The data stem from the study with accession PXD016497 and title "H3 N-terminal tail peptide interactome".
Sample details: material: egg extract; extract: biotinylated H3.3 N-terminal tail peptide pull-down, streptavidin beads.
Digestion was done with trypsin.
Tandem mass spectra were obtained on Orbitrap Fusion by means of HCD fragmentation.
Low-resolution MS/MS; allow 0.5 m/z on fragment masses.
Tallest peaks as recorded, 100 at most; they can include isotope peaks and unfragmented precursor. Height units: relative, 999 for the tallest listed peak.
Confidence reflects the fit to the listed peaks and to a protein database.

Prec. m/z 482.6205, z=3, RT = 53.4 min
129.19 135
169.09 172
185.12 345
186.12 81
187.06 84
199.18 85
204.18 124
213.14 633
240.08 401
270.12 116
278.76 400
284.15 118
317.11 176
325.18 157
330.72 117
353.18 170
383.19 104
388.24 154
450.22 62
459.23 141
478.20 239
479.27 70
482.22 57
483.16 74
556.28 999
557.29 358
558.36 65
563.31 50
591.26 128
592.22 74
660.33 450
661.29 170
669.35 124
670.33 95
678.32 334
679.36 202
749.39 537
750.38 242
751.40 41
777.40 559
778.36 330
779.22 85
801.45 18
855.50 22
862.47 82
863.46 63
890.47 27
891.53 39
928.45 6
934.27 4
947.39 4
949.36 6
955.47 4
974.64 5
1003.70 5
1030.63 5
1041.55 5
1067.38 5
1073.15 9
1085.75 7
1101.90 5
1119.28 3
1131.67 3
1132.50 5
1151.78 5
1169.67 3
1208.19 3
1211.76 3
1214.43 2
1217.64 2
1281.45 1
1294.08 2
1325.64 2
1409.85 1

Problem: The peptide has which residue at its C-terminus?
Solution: Residue: lysine (K).

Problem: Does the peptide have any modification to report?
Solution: Nope.

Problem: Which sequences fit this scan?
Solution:
* RYSALSVIPAALGK | confident, 99%

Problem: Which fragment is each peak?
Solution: 317.11 (y3), 388.24 (y4), 459.23 (y5), 556.28 (y6), 278.76 (y6²⁺), 669.35 (y7), 855.50 (y9), 478.20 (b4), 240.08 (b4²⁺), 591.26 (b5), 678.32 (b6), 777.40 (b7), 890.47 (b8), 187.06 (y2-NH3), 660.33 (b6-H2O), 330.72 (b6-H2O²⁺), 450.22 (a4), 563.31 (a5), 862.47 (a8), 129.19 (a1 or y1-H2O), 204.18 (y2 or b3²⁺), 479.27 (b4 13C), 557.29 (y6 13C), 778.36 (b7 13C)